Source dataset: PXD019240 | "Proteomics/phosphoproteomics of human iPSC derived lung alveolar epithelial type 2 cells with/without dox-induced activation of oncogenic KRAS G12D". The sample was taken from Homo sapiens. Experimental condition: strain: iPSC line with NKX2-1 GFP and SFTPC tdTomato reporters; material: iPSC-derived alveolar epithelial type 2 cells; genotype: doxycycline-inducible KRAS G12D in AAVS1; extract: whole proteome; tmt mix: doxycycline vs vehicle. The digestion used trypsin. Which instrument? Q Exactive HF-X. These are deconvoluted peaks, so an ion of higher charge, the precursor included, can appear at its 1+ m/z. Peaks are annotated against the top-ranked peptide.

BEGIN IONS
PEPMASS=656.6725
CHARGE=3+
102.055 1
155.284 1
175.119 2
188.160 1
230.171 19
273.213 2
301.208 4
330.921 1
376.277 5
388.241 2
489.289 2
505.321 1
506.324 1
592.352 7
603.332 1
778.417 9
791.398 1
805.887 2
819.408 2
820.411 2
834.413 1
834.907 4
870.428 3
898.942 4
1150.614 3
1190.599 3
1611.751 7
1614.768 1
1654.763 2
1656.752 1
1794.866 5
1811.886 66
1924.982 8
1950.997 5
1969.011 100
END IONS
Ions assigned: 376.277 y1 +K[TMT6plex], 505.321 y2 +E, 592.352 y3 +S, 778.417 y5 +GE, 834.413 y13^2, 301.208 b1 +[TMT6plex]-A, 388.241 b2 +S, 489.289 b3 +T, 603.332 b4 +N, 819.408 b6 +SE, 1190.599 b9 +TNR, 273.213 a1, 102.055 imm. E, 230.171 whole tag
Assignment: [TMT6plex]-ASTNSETNRGESEK[TMT6plex], high
Elemental formula: C73[13C]8H136N22[15N]2O32
Error: -0.2 ppm
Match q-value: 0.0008
From protein: Myelin basic protein (MBP, P02686)
Species: Homo sapiens
Precursor neutral mass: 1966.996 Da
Stretches of unproven order: S5-E6, T7-R9, G10-E11